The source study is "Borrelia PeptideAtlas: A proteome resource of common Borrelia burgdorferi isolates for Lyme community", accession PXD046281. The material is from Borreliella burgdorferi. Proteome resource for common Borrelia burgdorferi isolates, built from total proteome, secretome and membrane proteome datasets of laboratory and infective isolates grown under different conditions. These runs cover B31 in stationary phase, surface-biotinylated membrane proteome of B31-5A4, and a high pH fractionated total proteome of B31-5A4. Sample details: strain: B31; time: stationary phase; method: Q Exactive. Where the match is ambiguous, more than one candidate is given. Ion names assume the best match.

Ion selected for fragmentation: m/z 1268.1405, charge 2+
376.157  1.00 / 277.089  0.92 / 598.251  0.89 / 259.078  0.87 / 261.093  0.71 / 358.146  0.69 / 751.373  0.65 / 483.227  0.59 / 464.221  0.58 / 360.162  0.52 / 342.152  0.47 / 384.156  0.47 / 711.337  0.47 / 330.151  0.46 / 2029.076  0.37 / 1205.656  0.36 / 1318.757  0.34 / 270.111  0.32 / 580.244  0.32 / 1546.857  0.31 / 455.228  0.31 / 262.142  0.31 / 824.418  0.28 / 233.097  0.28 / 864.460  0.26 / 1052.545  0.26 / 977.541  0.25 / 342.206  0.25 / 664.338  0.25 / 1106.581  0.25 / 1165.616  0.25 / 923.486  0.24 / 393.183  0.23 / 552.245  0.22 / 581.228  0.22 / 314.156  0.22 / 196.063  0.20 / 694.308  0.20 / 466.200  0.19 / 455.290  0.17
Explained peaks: b2-H2O at 259.08; y2 at 262.14; internal PGD at 270.11; b2 at 277.09; internal DII at 342.21; b3-H2O at 358.15; b3 at 376.16; internal PGDN at 384.16; y3 at 393.18; internal IIVE at 455.29; y4 at 464.22; internal PGDNV at 483.23; internal PGDNVD at 598.25; y6 at 664.34; y7 at 751.37; y8 at 864.46; y9 at 977.54; y10 at 1106.58; y11 at 1205.66; y12 at 1318.76; y14 at 1546.86; y19 at 2029.08
Proposed peptide: EM[Oxidation]VMPGDNVDIIVELISSIAMDK - 98%
Chemical formula: C108H183N25O38S3
Calculated monoisotopic mass: 2534.2318 Da
Precursor mass error: +13.7 ppm
Intensity explained: 64%
Neutral mass: 2534.266 Da
Order not shown by the fragments: E1-M2, P5-V9, D10-I11, S18-I19, D22-K23